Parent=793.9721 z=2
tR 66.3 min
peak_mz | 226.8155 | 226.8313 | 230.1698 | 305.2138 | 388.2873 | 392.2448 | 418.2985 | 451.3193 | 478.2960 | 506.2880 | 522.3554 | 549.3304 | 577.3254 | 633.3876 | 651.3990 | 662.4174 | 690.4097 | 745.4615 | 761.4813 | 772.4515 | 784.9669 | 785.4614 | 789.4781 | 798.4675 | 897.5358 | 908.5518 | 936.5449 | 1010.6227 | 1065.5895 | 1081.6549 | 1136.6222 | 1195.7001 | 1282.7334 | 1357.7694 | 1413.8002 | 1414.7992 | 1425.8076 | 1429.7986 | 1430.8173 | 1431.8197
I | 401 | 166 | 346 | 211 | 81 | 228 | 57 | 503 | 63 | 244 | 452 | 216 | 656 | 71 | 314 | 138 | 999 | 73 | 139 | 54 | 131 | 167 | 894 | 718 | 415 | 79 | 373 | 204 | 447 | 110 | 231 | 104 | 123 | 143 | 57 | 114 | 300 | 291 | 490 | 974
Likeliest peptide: [+304.2071]-SNALVFEAK[+304.2071]
Estimated confidence: 99%
Modifications: a TMTpro tag on the N-terminus and a TMTpro tag on K9 | Calculated mass: 1585.9325 Da | Matched intensity: 69% | Backbone bonds with an ion: 8 of 8 | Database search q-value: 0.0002
Peak assignments: [(690.4097, "b(4)+"), (789.4781, "b(5)+"), (798.4675, "y(4)+"), (577.3254, "b(3)+"), (451.3193, "y(1)+"), (522.3554, "y(2)+"), (1065.5895, "b(7)+"), (897.5358, "y(5)+"), (936.5449, "b(6)+"), (651.3990, "y(3)+"), (506.2880, "b(2)+"), (1136.6222, "b(8)+"), (392.2448, "b(1)+"), (549.3304, "a(3)+"), (305.2138, "intact tag"), (1010.6227, "y(6)+"), (785.4614, "parent-NH3++"), (761.4813, "a(5)+"), (662.4174, "a(4)+"), (784.9669, "parent-H2O++"), (1081.6549, "y(7)+"), (1195.7001, "y(8)+"), (908.5518, "a(6)+"), (633.3876, "y(3)-H2O+"), (478.2960, "a(2)+"), (772.4515, "b(5)-NH3+")]

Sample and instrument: Protease used: trypsin. Measured on Orbitrap Fusion Lumos.